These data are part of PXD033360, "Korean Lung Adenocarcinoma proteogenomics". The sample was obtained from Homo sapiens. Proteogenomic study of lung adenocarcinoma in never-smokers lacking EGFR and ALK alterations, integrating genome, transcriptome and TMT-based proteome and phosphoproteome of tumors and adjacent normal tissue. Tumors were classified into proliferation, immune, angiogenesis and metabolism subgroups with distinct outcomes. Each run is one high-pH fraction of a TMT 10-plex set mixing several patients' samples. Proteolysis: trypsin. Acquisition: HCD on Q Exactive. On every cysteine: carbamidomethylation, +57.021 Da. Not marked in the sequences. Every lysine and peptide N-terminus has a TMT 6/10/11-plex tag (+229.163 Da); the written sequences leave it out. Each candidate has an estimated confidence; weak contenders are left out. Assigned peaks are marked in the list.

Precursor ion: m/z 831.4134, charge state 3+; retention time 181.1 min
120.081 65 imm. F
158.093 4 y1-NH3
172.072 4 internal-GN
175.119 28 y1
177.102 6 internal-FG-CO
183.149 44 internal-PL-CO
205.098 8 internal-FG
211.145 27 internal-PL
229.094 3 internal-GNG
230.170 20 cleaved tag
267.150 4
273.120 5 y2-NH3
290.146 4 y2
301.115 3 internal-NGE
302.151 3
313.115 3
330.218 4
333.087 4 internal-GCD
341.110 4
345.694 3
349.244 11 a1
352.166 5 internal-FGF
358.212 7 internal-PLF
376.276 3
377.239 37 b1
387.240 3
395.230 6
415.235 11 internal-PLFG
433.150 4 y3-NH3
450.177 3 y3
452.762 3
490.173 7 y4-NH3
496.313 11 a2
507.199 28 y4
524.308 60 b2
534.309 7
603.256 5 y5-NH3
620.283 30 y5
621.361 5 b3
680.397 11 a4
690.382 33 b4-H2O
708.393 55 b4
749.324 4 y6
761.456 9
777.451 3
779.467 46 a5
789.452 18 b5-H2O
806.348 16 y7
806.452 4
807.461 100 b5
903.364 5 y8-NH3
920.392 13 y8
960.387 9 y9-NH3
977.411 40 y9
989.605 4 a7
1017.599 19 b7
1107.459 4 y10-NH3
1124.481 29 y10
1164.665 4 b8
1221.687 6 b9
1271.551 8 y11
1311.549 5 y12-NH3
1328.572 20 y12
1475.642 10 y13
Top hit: FFPSVPLFGFFGNGEIGCDR
P(correct): 99%
Elemental formula: C115[13C]4H167N26[15N]O30S | Monoisotopic mass: 2491.2197 Da | Precursor error: -0.6 ppm | Bonds covered: 18 of 19 | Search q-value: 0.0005 | Observed mass: 2491.218 Da